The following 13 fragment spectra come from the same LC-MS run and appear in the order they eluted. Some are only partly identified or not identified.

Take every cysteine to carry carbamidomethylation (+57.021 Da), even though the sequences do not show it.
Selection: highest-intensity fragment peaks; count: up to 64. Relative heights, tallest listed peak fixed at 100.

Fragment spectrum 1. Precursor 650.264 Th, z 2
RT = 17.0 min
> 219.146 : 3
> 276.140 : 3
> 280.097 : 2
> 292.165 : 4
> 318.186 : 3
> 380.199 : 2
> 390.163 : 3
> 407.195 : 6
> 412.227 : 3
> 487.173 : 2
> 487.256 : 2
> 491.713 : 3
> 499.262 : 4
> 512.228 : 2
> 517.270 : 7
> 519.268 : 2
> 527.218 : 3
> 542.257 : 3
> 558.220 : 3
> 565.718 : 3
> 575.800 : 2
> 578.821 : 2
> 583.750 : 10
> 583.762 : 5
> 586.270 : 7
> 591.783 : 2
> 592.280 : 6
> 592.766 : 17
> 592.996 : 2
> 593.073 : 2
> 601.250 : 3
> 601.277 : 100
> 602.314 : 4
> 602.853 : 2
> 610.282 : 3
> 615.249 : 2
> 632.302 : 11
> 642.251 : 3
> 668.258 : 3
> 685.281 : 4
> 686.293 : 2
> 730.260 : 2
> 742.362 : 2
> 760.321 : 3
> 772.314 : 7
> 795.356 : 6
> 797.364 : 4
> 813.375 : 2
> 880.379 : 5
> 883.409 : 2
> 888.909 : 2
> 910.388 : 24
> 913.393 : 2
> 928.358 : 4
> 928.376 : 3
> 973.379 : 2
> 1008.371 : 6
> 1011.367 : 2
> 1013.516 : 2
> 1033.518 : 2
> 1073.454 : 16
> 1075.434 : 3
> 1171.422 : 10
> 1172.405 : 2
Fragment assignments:
mz,ion
292.165,b2
390.163,b3-NH3
407.195,b3
517.270,y5-H3PO4
601.277,prec-H3PO4++
615.249,y5
632.302,y6-H3PO4
668.258,b5-NH3
685.281,b5
772.314,b6
795.356,y7-H3PO4
910.388,y8-H3PO4
928.376,b8-H3PO4
1008.371,y8
1073.454,y9-H3PO4
1171.422,y9
Candidates:
1. KYDYDSSS[Phospho]VR, probability 60%
2. KYDYDSS[Phospho]SVR, probability 35%
Protein match: Protein Niban 2 (NIBAN2, Q96TA1)

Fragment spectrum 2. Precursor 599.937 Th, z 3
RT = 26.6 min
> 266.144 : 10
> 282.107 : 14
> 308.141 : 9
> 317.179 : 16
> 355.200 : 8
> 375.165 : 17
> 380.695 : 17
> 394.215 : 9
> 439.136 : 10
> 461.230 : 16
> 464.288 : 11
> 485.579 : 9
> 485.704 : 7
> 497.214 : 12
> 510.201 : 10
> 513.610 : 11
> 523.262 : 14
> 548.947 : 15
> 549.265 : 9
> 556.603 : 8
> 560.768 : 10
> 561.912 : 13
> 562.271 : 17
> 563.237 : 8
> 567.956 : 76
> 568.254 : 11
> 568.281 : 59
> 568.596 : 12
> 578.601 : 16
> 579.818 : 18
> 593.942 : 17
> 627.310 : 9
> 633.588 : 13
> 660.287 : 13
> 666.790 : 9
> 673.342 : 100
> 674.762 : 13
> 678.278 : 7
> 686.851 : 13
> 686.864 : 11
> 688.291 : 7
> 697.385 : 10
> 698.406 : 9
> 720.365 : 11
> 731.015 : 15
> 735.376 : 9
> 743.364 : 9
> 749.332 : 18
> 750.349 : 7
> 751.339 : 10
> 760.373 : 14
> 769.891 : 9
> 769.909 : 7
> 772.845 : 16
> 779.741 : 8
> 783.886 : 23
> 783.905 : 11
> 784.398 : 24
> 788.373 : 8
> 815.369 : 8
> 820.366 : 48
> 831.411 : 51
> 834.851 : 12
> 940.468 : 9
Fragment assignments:
mz,ion
375.165,b7++
380.695,y6++
394.215,b4-H3PO4
560.768,y10++
563.237,b11++
593.942,prec-H2O+++
660.287,b6-H2O
666.790,b13-H2O++
673.342,y5
749.332,b7
760.373,y6
820.366,b8
831.411,y7
940.468,b10-H3PO4
Candidates:
1. ARS[Phospho]PSVAAM[Oxidation]ASPQLCR, probability 80%
2. ARSPS[Phospho]VAAM[Oxidation]ASPQLCR, probability 10%
Protein match: Isoform 2 of 3-mercaptopyruvate sulfurtransferase (MPST, P25325-2)

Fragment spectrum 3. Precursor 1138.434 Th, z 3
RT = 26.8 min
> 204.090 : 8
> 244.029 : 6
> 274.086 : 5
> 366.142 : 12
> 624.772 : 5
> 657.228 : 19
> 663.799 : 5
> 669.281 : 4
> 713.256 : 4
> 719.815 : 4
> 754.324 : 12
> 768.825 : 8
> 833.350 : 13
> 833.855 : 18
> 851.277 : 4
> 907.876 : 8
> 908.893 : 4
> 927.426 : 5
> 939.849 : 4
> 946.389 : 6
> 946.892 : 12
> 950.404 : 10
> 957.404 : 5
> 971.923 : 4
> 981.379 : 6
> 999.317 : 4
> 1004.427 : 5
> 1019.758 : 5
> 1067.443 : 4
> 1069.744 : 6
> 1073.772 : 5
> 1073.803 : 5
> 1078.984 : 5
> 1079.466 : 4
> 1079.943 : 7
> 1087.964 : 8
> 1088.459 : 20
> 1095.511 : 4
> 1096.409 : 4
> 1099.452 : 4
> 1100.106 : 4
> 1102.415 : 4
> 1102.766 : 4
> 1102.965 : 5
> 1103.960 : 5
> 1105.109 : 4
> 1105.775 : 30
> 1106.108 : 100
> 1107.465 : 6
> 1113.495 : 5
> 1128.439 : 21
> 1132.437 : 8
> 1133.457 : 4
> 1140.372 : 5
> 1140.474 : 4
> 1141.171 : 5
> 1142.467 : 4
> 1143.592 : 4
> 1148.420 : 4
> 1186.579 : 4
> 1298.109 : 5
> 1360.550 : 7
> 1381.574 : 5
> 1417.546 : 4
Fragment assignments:
mz,ion
657.228,y4
754.324,b7
768.825,b14++
833.350,b15++
833.855,b15++ M+1
946.389,b17++
946.892,b17++ M+1
1105.775,prec-H3PO4+++
1106.108,prec-H3PO4+++ M+1
1132.437,prec-H2O+++
Candidates:
1. RCPAPGDTQHSEEAEPEPSQEAES[Phospho]GS[Phospho]WER, probability 25%
2. RCPAPGDTQHSEEAEPEPS[Phospho]QEAES[Phospho]GSWER, probability 20%
3. RCPAPGDTQHSEEAEPEPS[Phospho]QEAESGS[Phospho]WER, probability 15%
4. another sequence or form, probability 40%

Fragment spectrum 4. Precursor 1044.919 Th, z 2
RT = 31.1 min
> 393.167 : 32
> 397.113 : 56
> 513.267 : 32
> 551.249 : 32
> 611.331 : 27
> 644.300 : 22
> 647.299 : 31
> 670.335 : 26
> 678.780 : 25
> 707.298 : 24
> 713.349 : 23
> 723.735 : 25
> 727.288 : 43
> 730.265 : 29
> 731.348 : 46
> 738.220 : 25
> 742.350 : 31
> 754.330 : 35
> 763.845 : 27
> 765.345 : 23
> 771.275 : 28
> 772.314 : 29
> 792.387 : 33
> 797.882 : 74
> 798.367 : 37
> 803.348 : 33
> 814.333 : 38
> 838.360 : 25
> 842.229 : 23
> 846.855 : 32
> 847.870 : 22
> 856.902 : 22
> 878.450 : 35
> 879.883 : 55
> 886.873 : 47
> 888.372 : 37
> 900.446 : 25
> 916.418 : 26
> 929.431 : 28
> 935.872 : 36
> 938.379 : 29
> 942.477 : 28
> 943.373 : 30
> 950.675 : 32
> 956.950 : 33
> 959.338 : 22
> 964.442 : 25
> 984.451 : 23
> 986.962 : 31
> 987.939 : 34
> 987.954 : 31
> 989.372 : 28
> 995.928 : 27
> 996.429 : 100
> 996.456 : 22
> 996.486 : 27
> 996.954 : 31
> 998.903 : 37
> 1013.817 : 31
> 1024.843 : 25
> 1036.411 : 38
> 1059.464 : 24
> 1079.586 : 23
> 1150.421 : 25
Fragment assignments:
mz,ion
397.113,b3
551.249,y4
797.882,y14-H3PO4++
803.348,y6
838.360,y14-NH3++
846.855,y14++
888.372,y15-H2O++
916.418,y7
995.928,prec-H3PO4++
1036.411,prec-NH3++
Candidates:
1. S[Phospho]QTPSPST[Phospho]LNIDHM[Oxidation]EQK, probability 20%
2. SQT[Phospho]PSPST[Phospho]LNIDHM[Oxidation]EQK, probability 20%
3. S[Phospho]QTPSPS[Phospho]TLNIDHM[Oxidation]EQK, probability 15%
4. S[Phospho]QTPS[Phospho]PSTLNIDHM[Oxidation]EQK, probability 15%
5. another sequence or form, probability 30%

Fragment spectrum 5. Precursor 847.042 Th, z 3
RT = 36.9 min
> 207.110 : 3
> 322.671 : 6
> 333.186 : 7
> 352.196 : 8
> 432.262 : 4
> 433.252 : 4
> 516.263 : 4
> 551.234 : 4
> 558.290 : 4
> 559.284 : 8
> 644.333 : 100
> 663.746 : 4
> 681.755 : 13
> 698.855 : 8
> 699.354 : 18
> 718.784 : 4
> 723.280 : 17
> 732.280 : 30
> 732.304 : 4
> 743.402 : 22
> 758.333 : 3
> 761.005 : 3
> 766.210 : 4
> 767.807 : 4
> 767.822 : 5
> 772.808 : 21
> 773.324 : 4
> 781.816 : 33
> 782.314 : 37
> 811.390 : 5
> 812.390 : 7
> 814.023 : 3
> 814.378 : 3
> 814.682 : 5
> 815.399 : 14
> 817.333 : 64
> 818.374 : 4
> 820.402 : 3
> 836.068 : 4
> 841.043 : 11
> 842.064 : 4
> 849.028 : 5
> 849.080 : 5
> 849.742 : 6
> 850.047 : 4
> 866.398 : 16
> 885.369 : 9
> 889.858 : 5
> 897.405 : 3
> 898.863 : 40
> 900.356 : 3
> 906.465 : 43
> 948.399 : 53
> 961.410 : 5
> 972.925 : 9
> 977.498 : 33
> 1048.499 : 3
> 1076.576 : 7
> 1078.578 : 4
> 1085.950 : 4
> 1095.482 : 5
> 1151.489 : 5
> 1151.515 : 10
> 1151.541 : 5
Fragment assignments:
mz,ion
322.671,y6++
333.186,y3
352.196,b3
551.234,b10-H2O++
644.333,y6
681.755,b11++
723.280,b12-H2O++
732.280,b12++
743.402,y7
772.808,b13-H2O++
781.816,b13++
782.314,b13++ M+1
814.378,prec-H3PO4+++
817.333,b14++
841.043,prec-H2O+++
889.858,b15-H2O++
898.863,b15++
906.465,y8
948.399,b16++
961.410,b8
972.925,y17++
977.498,y9
1076.576,y10
1085.950,y19-NH3++
Candidates:
1. THIQDNHDGTY[Phospho]TVAYVPDVTGR, probability 95%
Protein match: Filamin-A (FLNA, P21333) | Stretches of unproven order: T1-I3, Q4-D5, N6-D8, G9-Y11, P17-V19, T20-R22

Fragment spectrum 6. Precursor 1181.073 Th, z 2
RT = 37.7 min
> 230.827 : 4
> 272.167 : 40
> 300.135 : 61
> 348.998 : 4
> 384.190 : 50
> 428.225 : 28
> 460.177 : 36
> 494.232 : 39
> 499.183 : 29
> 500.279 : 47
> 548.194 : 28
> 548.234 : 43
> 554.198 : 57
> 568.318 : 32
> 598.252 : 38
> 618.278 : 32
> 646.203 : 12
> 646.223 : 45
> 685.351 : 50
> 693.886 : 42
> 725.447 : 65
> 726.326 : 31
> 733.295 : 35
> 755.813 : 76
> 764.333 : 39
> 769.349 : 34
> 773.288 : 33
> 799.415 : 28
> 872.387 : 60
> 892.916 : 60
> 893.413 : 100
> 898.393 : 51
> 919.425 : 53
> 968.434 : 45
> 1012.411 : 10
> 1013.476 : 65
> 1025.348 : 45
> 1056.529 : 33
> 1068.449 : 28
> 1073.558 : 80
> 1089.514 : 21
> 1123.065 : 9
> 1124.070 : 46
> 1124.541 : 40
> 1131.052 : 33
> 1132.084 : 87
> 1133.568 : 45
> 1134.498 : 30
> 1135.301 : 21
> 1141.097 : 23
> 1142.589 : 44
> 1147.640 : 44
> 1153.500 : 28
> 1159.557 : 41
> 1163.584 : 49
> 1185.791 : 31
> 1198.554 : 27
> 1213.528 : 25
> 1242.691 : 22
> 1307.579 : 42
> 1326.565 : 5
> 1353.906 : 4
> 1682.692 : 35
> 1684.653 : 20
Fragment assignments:
mz,ion
272.167,y2
554.198,b4
685.351,y6
764.333,b6
799.415,y16++
1056.529,y10-NH3
1073.558,y10
1132.084,prec-H3PO4++
Candidates:
1. TRS[Phospho]EPLPPSATAPPPPGPMQPR, probability 35%
2. T[Phospho]RSEPLPPSATAPPPPGPMQPR, probability 25%
3. another sequence or form, probability 40%

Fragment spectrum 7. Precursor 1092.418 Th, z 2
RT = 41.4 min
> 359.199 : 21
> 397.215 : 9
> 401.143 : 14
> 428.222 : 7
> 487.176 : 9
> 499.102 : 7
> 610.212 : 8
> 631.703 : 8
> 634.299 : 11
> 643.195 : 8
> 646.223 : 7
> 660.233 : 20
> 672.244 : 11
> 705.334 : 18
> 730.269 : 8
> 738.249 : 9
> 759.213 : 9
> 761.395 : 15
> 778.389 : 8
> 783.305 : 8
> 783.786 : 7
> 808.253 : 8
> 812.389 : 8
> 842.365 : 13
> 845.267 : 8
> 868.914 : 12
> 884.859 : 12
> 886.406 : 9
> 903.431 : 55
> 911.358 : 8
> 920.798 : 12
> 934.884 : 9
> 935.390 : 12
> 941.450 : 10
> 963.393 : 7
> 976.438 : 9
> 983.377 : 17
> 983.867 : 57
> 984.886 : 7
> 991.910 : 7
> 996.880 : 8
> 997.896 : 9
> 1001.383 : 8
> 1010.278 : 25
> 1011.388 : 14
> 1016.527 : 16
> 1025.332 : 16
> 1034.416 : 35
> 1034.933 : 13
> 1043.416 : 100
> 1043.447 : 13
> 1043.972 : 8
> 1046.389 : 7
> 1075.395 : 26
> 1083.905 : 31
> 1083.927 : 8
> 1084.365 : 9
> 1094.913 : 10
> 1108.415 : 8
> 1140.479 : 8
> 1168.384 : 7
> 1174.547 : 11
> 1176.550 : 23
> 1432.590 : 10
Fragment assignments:
mz,ion
359.199,y3
428.222,y4-H2O
634.299,y6
705.334,y7
845.267,b8
886.406,y9-NH3
903.431,y9
997.896,y18-NH3++
1016.527,y10
1043.447,prec-H3PO4++
1083.927,prec-NH3++
1176.550,y11
Candidates:
1. TASDTDS[Phospho]SYCIPTAGMSPSR, probability 35%
2. TASDTDSS[Phospho]YCIPTAGMSPSR, probability 25%
3. TAS[Phospho]DTDSSYCIPTAGMSPSR, probability 10%
4. TASDT[Phospho]DSSYCIPTAGMSPSR, probability 10%
5. another sequence or form, probability 20%
Protein match: GRB2-associated-binding protein 1 (GAB1, Q13480)

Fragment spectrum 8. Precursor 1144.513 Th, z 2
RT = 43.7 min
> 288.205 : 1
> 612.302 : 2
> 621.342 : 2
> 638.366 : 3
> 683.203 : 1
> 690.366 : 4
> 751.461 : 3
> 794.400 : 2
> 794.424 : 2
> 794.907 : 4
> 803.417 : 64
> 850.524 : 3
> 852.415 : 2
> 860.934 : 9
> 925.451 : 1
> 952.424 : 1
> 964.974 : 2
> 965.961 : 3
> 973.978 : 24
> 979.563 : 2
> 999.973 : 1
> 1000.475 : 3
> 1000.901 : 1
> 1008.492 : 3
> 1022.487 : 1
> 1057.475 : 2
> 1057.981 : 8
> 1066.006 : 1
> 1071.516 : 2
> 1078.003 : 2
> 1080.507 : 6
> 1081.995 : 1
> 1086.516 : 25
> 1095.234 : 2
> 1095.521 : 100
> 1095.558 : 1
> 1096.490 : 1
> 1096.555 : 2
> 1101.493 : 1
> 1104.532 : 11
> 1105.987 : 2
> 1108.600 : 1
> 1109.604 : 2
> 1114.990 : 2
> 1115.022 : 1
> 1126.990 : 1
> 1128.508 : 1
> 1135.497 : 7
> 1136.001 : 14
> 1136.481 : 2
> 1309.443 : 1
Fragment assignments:
mz,ion
288.205,y2
621.342,y5-NH3
638.366,y5
683.203,b6
690.366,y11++
751.461,y6
794.424,y13-H2O++
794.907,y13-NH3++
803.417,y13++
850.524,y7
852.415,y14-NH3++
860.934,y14++
925.451,y15++
964.974,y16-H2O++
973.978,y16++
979.563,y8
1000.901,b17++
1008.492,y17-H3PO4++
1057.475,b18++
1095.521,prec-H3PO4++
1108.600,y9
1109.604,y9 M+1
1135.497,prec-H2O++
1136.001,prec-NH3++
1309.443,b11
Candidates:
1. SSS[Phospho]PEDPERDEEVLNHVLR, probability 95%
Protein match: Epidermal growth factor receptor kinase substrate 8-like protein 3 (EPS8L3, Q8TE67) | Stretches of unproven order: S1-S3, P7-E8, R9-D10, N15-V17

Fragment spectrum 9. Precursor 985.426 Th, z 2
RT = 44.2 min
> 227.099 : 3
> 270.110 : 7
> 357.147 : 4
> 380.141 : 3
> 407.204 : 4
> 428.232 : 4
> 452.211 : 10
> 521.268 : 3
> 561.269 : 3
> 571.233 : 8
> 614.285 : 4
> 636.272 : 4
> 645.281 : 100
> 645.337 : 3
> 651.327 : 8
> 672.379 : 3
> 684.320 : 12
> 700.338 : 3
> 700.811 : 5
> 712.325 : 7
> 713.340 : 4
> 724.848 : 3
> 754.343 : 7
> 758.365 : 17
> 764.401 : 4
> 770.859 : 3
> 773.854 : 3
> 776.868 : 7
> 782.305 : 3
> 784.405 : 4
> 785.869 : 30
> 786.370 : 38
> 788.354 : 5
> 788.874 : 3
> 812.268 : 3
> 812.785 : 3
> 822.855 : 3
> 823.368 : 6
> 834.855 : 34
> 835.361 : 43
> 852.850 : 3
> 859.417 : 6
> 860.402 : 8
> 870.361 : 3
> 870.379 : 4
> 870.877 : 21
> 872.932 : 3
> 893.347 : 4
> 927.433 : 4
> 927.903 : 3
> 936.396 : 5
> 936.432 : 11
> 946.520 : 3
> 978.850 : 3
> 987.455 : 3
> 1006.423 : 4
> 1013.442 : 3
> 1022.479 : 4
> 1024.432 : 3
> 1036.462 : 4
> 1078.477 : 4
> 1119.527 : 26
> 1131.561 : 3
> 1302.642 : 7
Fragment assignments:
mz,ion
270.110,internal PGD
571.233,b6
645.281,y5
651.327,y11-H3PO4++
684.320,b7
758.365,y6
785.869,y14-H3PO4++
786.370,y14-H3PO4++ M+1
834.855,y14++
835.361,y14++ M+1
859.417,y7
870.379,y15++
936.432,prec-H3PO4++
1013.442,b10-H3PO4
1022.479,y8
1119.527,y9
Candidates:
1. ETAPGDIS[Phospho]PYTIPEEDR, probability 99%
Protein match: Importin-7 (IPO7, O95373) | Stretches of unproven order: E1-T2, P4-D6, P13-R17

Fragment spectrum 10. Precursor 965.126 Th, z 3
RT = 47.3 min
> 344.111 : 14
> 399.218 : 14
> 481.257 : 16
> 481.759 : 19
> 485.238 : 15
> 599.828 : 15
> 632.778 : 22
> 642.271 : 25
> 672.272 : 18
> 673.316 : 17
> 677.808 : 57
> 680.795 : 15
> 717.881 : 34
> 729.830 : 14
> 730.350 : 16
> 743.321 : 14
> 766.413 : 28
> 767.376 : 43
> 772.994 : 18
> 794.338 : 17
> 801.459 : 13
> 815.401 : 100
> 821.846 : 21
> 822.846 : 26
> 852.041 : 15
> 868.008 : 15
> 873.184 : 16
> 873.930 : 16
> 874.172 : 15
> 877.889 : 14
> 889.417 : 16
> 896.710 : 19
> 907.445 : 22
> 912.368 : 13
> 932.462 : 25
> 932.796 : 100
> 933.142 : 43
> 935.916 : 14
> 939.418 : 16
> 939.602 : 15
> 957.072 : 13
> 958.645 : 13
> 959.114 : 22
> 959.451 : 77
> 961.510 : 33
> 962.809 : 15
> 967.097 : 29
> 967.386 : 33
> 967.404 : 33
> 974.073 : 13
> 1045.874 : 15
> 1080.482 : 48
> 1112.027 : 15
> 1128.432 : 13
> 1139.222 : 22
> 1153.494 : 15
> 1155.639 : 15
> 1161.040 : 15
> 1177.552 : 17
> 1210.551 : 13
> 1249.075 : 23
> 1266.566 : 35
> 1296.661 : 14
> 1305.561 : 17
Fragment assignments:
mz,ion
481.257,y9++
632.778,b11++
717.881,y14-H3PO4++
729.830,b13++
766.413,y15-H3PO4++
815.401,y15++
907.445,y17++
932.462,prec-H3PO4+++
959.114,prec-H2O+++
959.451,prec-NH3+++
961.510,y9
967.404,b8
1080.482,b9
1177.552,b10
Candidates:
1. EVHDELEDLPSPPPPLS[Phospho]PPPTTSPHK, probability 90%
Protein match: Gephyrin (GPHN, Q9NQX3) | Stretches of unproven order: E1-D8, P14-S17, P18-K26

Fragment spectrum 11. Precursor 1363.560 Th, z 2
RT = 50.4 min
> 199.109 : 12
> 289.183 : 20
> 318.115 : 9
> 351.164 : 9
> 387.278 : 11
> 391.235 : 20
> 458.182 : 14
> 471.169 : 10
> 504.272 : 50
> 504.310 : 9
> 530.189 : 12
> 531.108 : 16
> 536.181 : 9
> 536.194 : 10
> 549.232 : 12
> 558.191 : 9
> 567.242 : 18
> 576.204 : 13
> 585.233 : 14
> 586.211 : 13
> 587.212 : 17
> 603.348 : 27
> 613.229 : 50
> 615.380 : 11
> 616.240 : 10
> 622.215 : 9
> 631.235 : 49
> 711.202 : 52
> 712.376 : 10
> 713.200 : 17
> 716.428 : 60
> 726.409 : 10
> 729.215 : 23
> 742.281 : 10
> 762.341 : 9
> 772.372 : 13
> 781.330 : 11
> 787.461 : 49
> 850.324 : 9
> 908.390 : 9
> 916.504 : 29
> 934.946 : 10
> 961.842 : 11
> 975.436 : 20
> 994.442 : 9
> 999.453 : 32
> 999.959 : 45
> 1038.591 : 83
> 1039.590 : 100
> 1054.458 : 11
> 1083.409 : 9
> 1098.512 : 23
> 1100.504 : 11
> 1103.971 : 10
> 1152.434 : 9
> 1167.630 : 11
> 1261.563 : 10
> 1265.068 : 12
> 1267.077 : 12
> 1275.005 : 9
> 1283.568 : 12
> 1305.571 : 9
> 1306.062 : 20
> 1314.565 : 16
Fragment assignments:
mz,ion
289.183,y3
504.272,y5
530.189,b5-H3PO4
531.108,b4
576.204,internal PCSGSS
603.348,y6
631.235,b6-H3PO4
711.202,b6-H2O
716.428,y7
729.215,b6
787.461,y8
916.504,y9
999.453,y19++
999.959,y19++ M+1
1098.512,y21++
1314.565,prec-H3PO4++
Candidates:
1. M[Oxidation]SES[Phospho]PTPCSGSSFEETEALVNTAAK, probability 55%
2. M[Oxidation]S[Phospho]ESPTPCSGSSFEETEALVNTAAK, probability 35%
Protein match: Transforming acidic coiled-coil-containing protein 2 (TACC2, O95359)

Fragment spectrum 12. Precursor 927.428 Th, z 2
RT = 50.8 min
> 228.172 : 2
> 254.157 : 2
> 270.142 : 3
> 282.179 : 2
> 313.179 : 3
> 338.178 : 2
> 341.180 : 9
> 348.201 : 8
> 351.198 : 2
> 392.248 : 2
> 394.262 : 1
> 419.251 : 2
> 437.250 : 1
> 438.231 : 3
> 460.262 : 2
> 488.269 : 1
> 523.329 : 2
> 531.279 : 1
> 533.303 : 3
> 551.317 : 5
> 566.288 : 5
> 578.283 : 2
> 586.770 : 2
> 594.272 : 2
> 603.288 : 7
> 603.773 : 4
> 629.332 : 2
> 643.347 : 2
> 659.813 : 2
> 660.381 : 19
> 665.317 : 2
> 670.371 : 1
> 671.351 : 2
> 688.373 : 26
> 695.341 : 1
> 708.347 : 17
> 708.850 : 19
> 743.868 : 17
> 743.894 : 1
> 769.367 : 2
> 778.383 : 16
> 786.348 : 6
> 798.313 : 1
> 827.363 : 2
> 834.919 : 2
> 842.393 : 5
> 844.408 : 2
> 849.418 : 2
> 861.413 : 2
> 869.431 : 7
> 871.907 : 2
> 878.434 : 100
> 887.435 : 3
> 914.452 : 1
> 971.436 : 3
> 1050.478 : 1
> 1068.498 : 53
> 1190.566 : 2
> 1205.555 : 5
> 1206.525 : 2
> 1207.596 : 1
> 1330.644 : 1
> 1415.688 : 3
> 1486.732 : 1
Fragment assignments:
mz,ion
270.142,b3-H3PO4
282.179,internal APL
338.178,y2
341.180,b4-H3PO4
348.201,internal PLH
437.250,y3
438.231,b5-H3PO4
531.279,b10-H3PO4++
551.317,b6-H3PO4
566.288,y4
594.272,y9-H2O++
603.288,y9++
659.813,y10++
688.373,b7-H3PO4
695.341,y5
708.347,y11++
708.850,y11++ M+1
743.868,y12++
778.383,y13-H3PO4++
786.348,b7
827.363,y13++
834.919,y14-H3PO4++
842.393,y6
878.434,prec-H3PO4++
914.452,b9-H3PO4
971.436,y7
1050.478,y8-H2O
1068.498,y8
1190.566,b11-H3PO4
1205.555,y9
1415.688,y11
1486.732,y12
Candidates:
1. SLS[Phospho]APLHPEFEEVYR, probability 99%
Protein match: Coiled-coil domain-containing protein 92 (CCDC92, Q53HC0) | Stretches of unproven order: S1-L2, Y14-R15

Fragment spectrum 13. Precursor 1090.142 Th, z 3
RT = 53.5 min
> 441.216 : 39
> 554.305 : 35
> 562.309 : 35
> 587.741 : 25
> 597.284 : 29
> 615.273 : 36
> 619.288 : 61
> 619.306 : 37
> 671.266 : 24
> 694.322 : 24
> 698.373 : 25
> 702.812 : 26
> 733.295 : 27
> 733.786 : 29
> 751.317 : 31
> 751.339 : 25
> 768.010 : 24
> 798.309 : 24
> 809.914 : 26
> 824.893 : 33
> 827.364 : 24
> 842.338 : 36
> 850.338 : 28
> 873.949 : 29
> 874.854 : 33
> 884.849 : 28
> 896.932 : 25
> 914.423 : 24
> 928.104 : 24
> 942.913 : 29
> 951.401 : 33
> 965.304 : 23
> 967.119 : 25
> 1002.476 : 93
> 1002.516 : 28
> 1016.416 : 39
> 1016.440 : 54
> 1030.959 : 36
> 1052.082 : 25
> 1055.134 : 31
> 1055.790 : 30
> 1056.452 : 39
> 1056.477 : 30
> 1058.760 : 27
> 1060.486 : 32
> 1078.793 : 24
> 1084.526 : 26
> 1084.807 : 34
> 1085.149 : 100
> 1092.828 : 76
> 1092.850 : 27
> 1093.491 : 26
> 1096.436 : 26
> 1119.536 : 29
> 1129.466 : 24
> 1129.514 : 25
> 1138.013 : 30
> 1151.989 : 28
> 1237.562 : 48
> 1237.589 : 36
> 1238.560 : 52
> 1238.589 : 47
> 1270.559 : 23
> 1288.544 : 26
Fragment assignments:
mz,ion
441.216,y3
554.305,y4
619.288,y10++
733.295,b14-H2O++
850.338,b16-H2O++
1016.440,b19++
1056.452,b20-NH3++
1129.466,b21++
1237.589,y10
1238.589,y10 M+1
Candidates:
1. LHSLS[Phospho]TSSDTTADSFSSLNPEEQEALYMK, probability 10%
2. LHS[Phospho]LSTSSDTTADSFSSLNPEEQEALYMK, probability 10%
3. LHSLSTSS[Phospho]DTTADSFSSLNPEEQEALYMK, probability 10%
4. LHSLSTS[Phospho]SDTTADSFSSLNPEEQEALYMK, probability 10%
5. another sequence or form, probability 60%

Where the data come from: Taxon: Homo sapiens. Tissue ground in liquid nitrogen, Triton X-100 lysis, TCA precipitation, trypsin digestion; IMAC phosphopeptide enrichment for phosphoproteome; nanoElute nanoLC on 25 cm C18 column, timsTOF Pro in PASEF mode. Protein cleavage by trypsin.